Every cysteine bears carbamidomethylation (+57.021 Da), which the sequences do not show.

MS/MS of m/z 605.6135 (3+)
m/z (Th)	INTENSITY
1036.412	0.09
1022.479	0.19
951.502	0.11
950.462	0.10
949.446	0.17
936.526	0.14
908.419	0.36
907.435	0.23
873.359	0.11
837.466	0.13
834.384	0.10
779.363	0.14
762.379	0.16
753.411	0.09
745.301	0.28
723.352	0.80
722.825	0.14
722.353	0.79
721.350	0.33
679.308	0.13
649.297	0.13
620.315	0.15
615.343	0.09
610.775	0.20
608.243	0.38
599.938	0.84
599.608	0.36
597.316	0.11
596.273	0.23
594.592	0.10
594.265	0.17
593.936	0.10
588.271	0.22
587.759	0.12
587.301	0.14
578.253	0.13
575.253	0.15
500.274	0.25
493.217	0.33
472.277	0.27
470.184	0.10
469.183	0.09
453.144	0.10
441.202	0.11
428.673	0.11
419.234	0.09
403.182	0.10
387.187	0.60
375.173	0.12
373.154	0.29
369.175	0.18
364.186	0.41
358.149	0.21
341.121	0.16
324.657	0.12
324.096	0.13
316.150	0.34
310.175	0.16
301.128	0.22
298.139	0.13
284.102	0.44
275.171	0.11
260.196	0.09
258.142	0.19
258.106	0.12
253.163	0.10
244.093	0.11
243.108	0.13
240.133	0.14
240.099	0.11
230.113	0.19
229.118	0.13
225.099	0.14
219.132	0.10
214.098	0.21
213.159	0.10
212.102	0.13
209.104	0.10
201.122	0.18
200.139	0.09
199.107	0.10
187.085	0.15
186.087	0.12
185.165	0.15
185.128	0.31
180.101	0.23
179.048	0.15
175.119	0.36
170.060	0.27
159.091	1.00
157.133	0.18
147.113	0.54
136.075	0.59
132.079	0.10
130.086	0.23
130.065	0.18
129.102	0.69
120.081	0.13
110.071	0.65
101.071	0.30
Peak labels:
175.12 → y1 +R
493.22 → y4 +SAC
608.24 → y5 +D
745.30 → y6 +H
373.15 → y6(2+)
873.36 → y7 +Q
1036.41 → y8 +Y
575.25 → y9(2+) +L
610.78 → y10(2+) +A
679.31 → y11(2+) +H
722.83 → y12(2+) +S
779.36 → y13(2+) +L
258.11 → b2 +QE
428.67 → y7-NH3(2+)
240.10 → b2-H2O
441.20 → b4-NH3
578.25 → b5-NH3
649.30 → b6-NH3
324.66 → b6-H2O(2+)
762.38 → b7-NH3
101.07 → a1
230.11 → a2
599.61 → p-H2O(3+)
599.94 → p-NH3(3+)
110.07 → imm. H
136.08 → imm. Y
Sequence: QELSHALYQHDSACR (99%)
Calculated mass: 1813.8166 Da; Share of listed intensity explained: 29%; Bonds covered: 11 of 14; Precursor neutral mass: 1813.819 Da; Order not fixed by the main ion series: Q1-E2, S12-C14

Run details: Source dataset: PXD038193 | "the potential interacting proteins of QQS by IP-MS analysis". The sample comes from Arabidopsis thaliana. Conditions of this sample: material: anthers; time: flower stage 12-15; genotype: QQS overexpression (35S:QQS-Flag); extract: anti-FLAG immunoprecipitation. Protease used: trypsin. Instrument used: LTQ. Fragmentation used: HCD.